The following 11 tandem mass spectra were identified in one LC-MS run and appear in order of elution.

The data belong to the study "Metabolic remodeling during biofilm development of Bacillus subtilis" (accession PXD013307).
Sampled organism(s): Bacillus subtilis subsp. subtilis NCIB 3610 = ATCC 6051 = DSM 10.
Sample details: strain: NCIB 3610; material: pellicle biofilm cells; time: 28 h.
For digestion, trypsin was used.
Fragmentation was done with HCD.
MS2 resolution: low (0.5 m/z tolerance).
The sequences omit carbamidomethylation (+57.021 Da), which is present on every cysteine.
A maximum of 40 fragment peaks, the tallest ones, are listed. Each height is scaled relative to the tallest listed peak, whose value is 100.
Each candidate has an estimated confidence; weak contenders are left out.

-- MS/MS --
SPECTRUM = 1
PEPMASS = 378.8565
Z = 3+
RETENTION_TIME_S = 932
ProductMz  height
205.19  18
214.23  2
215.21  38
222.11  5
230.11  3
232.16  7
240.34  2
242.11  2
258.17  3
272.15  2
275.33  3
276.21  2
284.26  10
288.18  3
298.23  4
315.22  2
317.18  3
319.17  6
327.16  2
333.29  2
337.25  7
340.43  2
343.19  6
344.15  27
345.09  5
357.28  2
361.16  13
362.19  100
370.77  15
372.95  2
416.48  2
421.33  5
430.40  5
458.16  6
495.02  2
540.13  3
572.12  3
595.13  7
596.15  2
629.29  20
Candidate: DRVSHYTEK [90%]
Peak labels: b5++ 298.23, b6-H2O++ 370.77, b4 458.16, y4 540.13, b5 595.13, b5 M+1 596.15

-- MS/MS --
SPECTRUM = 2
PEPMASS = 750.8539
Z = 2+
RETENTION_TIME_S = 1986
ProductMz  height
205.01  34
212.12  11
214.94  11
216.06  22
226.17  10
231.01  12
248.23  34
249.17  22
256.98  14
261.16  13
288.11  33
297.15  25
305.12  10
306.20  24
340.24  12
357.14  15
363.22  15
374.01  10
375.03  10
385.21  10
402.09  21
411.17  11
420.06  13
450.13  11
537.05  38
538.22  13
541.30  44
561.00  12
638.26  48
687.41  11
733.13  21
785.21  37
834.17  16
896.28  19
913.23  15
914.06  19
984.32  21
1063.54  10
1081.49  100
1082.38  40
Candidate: GFTNPAQFTSSDTK [99%]
Peak labels: b2 205.01, y2-NH3 231.01, y2 248.23, b3-H2O 288.11, b3 306.20, y3 363.22, b4-H2O 402.09, b4 420.06, y4 450.13, y5 537.05, y5 M+1 538.22, y10++ 541.30, y6 638.26, y7 785.21, y8-NH3 896.28, y8 913.23, y9 984.32, y10 1081.49, y10 M+1 1082.38

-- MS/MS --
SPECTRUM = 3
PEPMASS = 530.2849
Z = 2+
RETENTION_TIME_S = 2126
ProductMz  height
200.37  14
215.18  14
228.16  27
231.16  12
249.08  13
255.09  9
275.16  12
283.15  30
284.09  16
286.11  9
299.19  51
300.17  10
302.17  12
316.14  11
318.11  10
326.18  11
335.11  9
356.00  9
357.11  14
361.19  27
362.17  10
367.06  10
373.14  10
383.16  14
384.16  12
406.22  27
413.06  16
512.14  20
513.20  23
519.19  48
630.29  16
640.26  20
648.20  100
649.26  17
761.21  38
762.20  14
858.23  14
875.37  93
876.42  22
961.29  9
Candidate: AINIELACR [99%]
Peak labels: b3 299.19, y2-NH3 318.11, y2 335.11, y3 406.22, y4 519.19, y5-H2O 630.29, y5 648.20, y5 M+1 649.26, y6 761.21, y6 M+1 762.20, y7 875.37, y7 M+1 876.42

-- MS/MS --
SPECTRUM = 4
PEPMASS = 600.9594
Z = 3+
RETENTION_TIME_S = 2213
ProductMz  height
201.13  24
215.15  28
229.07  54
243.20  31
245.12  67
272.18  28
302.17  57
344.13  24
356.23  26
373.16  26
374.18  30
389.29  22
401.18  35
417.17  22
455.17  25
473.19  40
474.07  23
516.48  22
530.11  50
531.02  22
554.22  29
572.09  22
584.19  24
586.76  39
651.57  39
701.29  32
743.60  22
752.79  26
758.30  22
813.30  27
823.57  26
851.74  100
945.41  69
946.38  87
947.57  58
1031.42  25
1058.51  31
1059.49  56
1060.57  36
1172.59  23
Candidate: SPIEDEVAFCVHAAQK [90%]
Peak labels: y4 417.17, y9++ 516.48, y5 554.22, y15+++ 572.09, y13-H2O++ 743.60, y13++ 752.79, y7 813.30, y9 1031.42

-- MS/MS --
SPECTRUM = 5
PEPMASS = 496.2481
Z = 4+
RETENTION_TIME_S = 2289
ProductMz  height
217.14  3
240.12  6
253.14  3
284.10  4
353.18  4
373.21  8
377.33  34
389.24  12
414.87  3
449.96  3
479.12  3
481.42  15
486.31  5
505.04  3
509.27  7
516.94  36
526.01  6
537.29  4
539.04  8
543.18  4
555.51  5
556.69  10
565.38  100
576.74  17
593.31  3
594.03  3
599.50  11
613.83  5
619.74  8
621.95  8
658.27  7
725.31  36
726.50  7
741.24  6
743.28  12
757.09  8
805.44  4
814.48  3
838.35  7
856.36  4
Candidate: GLWNSWEHDAFIHNKK [90%]
Peak labels: y3 389.24, y4-NH3 509.27, y9++ 555.51, y10++ 619.74, b7-NH3 856.36

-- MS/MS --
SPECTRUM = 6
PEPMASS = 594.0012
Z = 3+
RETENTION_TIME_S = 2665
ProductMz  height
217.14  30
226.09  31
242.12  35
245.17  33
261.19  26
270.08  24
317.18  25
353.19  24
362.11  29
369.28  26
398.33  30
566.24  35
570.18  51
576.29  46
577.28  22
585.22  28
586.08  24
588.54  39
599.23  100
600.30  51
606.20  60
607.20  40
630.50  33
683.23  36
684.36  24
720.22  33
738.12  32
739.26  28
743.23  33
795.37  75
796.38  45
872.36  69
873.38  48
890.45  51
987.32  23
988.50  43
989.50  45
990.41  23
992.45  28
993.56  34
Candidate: KLEGSDIEIPVPQLNK [90%]
Peak labels: b2 242.12, y2 261.19, b3-H2O 353.19, y7++ 398.33, y10++ 576.29, y5 599.23, y5 M+1 600.30, b7 743.23, y7 795.37, y7 M+1 796.38, b8 872.36, b8 M+1 873.38

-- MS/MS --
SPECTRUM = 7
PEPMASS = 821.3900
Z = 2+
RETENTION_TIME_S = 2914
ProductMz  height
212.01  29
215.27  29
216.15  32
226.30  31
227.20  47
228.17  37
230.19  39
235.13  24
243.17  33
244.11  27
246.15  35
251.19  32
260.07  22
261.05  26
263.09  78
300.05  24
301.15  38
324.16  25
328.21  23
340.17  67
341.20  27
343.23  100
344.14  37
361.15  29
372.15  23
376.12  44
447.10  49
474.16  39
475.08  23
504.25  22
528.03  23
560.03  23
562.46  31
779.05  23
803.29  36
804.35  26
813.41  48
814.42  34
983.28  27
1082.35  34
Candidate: DM[Oxidation]LALVDELASM[Oxidation]SSK [90%]
Peak labels: a2 235.13, b2 263.09, y7-H2O++ 361.15, b3 376.12, b4 447.10, b5 560.03, y9 983.28, y10 1082.35

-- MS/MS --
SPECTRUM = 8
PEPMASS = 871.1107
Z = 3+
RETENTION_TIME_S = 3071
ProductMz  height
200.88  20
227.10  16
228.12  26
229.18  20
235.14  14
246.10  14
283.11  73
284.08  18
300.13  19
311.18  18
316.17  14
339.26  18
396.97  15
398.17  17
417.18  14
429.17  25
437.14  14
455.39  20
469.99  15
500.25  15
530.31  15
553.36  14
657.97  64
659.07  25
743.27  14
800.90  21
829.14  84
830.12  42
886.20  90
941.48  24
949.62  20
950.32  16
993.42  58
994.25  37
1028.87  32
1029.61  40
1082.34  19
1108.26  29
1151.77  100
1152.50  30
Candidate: YFSGTASQLGGIDLQTIAEEAQRR [90%]
Peak labels: b4++ 228.12, a2 283.11, b2 311.18, b3 398.17, b4-H2O 437.14, b4 455.39, y4 530.31, y11++ 657.97, y14++ 800.90, y15++ 829.14, y17++ 949.62, y18++ 993.42, y19++ 1028.87

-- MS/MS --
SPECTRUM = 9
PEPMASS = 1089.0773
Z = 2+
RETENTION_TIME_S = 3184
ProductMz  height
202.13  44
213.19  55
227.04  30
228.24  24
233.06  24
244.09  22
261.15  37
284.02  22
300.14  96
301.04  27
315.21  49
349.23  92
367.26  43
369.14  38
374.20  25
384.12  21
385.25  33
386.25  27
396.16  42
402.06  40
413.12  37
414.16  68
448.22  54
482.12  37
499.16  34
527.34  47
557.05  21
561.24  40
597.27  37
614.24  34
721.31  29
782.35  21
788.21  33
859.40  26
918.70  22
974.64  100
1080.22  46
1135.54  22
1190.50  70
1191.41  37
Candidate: LVSNISPYLTDGENILVSSR [99%]
Peak labels: b2 213.19, y2-H2O 244.09, b3 300.14, y3 349.23, b4-H2O 396.16, b4 414.16, y4 448.22, b5 527.34, y5 561.24, b6-NH3 597.27, b6 614.24, y14++ 782.35, y7 788.21, y9 974.64, p-H2O++ 1080.22, y11 1190.50, y11 M+1 1191.41

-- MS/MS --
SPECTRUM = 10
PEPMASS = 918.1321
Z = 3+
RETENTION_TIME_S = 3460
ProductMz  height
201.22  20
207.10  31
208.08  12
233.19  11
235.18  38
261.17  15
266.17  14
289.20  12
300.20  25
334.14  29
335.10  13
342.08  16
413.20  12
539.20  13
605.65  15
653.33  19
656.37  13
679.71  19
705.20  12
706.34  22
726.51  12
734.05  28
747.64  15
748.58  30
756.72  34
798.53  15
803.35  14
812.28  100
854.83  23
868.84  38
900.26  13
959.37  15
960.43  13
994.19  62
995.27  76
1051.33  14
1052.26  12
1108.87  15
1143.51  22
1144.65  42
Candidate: FLLVDHYAPEDPVLDEFVNHLNR [90%]
Peak labels: a2 233.19, b2 261.17, y2 289.20, y4 539.20, y5 653.33, b8 959.37, y9 1143.51

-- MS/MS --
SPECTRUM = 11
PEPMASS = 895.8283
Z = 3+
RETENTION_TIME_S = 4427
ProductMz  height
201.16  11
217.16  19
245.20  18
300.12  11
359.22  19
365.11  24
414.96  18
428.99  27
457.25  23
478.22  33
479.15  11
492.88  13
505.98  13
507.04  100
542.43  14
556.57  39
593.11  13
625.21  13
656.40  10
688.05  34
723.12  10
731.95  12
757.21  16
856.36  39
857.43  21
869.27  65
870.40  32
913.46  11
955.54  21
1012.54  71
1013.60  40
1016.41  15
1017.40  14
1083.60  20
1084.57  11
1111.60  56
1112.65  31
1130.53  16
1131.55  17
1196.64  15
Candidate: LYRVPAGVVGVISPFNFPFFLSMK [99%]
Peak labels: b3++ 217.16, y3 365.11, b8++ 428.99, y4 478.22, y4 M+1 479.15, b10++ 507.04, b11++ 556.57, y5 625.21, b13++ 656.40, y11++ 688.05, b8 856.36, b8 M+1 857.43, y7 869.27, y7 M+1 870.40, b9 955.54, b10 1012.54, b10 M+1 1013.60, y8 1016.41, a11 1083.60, b11 1111.60, b11 M+1 1112.65, y9 1130.53